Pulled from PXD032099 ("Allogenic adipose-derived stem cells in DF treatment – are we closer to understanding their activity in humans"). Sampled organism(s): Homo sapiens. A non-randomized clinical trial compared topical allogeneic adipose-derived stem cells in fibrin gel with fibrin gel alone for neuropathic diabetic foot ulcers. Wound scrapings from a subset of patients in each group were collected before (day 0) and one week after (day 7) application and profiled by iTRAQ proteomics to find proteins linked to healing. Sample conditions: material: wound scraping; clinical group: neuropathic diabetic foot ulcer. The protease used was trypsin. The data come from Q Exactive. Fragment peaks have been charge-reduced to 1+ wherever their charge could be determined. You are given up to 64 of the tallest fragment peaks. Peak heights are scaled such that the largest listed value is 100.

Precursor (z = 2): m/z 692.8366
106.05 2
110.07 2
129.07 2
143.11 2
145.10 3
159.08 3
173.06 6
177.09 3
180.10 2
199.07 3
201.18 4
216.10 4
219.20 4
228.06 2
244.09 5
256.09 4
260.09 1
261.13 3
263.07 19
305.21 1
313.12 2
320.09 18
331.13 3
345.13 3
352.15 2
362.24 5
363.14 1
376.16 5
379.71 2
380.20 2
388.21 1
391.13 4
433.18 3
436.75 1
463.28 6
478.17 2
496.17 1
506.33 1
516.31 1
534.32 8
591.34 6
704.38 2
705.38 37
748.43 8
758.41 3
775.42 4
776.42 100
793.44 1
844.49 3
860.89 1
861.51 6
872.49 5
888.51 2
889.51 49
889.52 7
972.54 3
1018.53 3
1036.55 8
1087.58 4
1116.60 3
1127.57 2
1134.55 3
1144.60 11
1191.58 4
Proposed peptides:
  (+304.21)-GTAGNALM(+15.99)DGAS (0.99)
Chemical formula: C48[13C]7H93N16[15N]O22S
Stretches of unproven order: D9-G10
Fragment assignments:
  106.05 y1
  129.07 internal AG
  159.08 y2-H2O
  173.06 internal DG
  177.09 y2
  216.10 y3-H2O
  244.09 internal DGA
  261.13 internal LM(+15.99)
  263.07 internal M(+15.99)D
  305.21 tag ion
  320.09 internal M(+15.99)DG
  331.13 y4-H2O
  362.24 b1
  376.16 internal LM(+15.99)D
  391.13 internal M(+15.99)DGA
  433.18 internal LM(+15.99)DG
  463.28 b2
  478.17 y5-H2O
  496.17 y5
  506.33 a3
  516.31 b3-H2O
  534.32 b3
  591.34 b4
  705.38 b5
  748.43 a6
  758.41 b6-H2O
  776.42 b6
  861.51 a7
  872.49 b7-NH3
  889.51 b7
  1018.53 b8-H2O
  1036.55 b8
  1087.58 b9-CH4SO
  1134.55 b9-NH3
  1144.60 b10-CH4SO
  1191.58 b10-NH3